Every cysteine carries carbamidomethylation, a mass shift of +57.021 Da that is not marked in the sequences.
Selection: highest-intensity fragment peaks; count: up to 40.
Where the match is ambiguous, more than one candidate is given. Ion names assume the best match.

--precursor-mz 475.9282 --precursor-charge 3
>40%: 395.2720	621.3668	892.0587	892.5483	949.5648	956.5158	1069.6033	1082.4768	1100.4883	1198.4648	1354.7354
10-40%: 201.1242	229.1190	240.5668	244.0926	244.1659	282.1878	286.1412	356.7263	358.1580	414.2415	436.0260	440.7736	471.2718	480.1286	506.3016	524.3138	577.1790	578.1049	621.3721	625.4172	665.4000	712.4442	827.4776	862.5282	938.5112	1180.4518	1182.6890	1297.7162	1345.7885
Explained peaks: 244.1659 (y(2)) | 625.4172 (y(5)) | 712.4442 (y(6)) | 356.7263 (y(6)++) | 827.4776 (y(7)) | 414.2415 (y(7)++) | 956.5158 (y(8)) | 1069.6033 (y(9)) | 1182.6890 (y(10)) | 1297.7162 (y(11)) | 1354.7354 (y(12)) | 244.0926 (b(3)) | 938.5112 (y(8)-H2O) | 286.1412 (int GDL)
Shortlist:
#1 AGDLLEDSPKRPK (prob. 99%)
Monoisotopic mass: 1424.7623 Da | Mass error: +0.3 ppm | Intensity explained: 39% | Protein: Hepatoma-derived growth factor (HDGF, P51858) | Location: 158-170 | Protein's organism: Homo sapiens | Neutral mass: 1424.763 Da | Residues the ladder does not order: P9-R11, P12-K13

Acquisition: Species sampled: Homo sapiens. Digestion enzyme: trypsin. Mass spectrometer: Q Exactive HF-X. These are deconvoluted peaks, so an ion of higher charge, the precursor included, can appear at its 1+ m/z.